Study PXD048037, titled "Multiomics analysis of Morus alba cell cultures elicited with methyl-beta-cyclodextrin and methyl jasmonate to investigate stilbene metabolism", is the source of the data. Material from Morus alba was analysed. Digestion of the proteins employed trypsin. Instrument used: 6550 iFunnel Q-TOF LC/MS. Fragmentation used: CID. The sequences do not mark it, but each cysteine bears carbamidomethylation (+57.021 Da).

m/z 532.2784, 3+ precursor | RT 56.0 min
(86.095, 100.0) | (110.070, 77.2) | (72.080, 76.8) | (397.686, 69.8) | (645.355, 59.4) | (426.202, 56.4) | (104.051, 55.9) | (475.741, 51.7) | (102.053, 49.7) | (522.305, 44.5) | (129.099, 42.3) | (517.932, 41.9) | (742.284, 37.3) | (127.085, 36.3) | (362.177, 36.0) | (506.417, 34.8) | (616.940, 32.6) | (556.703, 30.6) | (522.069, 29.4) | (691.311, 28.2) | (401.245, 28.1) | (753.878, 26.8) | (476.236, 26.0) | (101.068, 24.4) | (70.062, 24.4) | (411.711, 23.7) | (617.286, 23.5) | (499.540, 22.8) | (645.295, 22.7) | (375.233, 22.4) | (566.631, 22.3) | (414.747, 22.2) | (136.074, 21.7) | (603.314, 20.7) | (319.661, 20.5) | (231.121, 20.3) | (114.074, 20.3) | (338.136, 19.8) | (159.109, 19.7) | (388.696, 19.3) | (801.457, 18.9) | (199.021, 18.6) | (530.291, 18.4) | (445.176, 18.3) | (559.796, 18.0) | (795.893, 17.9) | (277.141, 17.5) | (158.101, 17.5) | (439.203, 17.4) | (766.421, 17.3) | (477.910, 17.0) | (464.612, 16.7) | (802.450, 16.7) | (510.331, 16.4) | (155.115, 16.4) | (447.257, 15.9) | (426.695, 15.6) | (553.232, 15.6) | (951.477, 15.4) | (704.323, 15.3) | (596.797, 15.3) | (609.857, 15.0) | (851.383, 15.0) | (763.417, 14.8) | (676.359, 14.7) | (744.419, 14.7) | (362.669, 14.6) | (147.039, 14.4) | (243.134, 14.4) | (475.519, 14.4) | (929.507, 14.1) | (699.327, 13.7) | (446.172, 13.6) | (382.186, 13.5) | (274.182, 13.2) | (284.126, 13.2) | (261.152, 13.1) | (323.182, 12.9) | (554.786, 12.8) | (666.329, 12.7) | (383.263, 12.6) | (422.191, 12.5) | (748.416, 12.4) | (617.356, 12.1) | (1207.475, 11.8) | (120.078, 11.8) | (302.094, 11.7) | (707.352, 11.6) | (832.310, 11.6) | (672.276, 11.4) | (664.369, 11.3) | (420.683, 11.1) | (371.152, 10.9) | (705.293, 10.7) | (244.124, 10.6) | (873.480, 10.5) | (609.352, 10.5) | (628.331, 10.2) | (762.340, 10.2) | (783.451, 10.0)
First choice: HFHMLGAGVIEEVR (99%)
Molecular formula: C71H111N21O19S; Calculated mass: 1593.8086 Da; Explained intensity: 33%; Backbone bonds with an ion: 8 of 13; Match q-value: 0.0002; From protein: Nucleolysin TIAR (L484_008158, W9S9K5); Neutral mass: 1593.813 Da
Peak labels:
- 645.355: y5
- 323.182: y5^2
- 744.419: y6
- 801.457: y7
- 929.507: y9
- 422.191: b3
- 553.232: b4
- 666.329: b5
- 362.177: b6^2
- 397.686: b7^2
- 851.383: b8
- 426.202: b8^2
- 475.741: b9^2
- 596.797: b11^2
- 628.331: y5-NH3
- 783.451: y7-H2O
- 72.080: Imm-V
- 86.095: Imm-L/I
- 104.051: Imm-M
- 110.070: Imm-H
- 120.078: Imm-F